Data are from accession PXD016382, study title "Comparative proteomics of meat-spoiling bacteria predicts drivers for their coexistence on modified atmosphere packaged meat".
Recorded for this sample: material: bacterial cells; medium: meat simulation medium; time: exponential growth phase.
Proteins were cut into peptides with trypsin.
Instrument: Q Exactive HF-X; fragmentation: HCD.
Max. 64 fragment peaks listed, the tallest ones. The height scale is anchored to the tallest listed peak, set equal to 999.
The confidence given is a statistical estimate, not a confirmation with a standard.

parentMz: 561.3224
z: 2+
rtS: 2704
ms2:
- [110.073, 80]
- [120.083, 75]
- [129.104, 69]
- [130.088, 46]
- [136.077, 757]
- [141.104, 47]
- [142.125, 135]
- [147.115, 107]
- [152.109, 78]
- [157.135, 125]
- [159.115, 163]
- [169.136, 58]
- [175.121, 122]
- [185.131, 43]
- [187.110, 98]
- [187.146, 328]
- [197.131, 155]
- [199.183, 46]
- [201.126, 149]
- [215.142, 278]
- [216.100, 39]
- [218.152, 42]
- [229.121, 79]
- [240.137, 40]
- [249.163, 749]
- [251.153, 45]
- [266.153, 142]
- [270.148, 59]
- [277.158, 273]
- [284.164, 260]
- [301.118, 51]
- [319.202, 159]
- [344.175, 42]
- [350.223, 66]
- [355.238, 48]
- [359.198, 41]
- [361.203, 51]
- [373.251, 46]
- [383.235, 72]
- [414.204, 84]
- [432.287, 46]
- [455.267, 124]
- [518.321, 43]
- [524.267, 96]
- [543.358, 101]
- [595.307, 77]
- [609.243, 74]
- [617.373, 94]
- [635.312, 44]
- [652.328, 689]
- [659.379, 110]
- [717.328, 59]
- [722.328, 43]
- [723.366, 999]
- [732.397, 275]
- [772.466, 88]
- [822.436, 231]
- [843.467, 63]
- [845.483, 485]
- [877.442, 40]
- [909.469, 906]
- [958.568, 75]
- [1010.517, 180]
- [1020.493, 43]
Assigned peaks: y1 at 147.115; y2 at 218.152; y3 at 319.202; y4 at 432.287; y6 at 617.373; y7 at 732.397; y8 at 845.483; y9 at 958.568; b2 at 277.158; y1-H2O at 129.104; y1-NH3 at 130.088; y2-NH3 at 201.126; a2 at 249.163; int. DNA at 301.118; int. IDNA at 414.204; imm. Y at 136.077
Proposed sequence: YLIDNAITAK (confidence 99%)
Mods: none; Error: +15.5 ppm; Intensity explained: 33%; Taxon: Leuconostoc gasicomitatum; Measured neutral mass: 1120.630 Da
Probable second peptide in the scan: LTSVAGAYWR, 2+, precursor 562.31. Ions: y1 at 175.121; b2 at 215.142; y2 at 361.203; y3 at 524.267; y4 at 595.307; y5 at 652.328; y6 at 723.366; y7 at 822.436; y8 at 909.469; y9 at 1010.517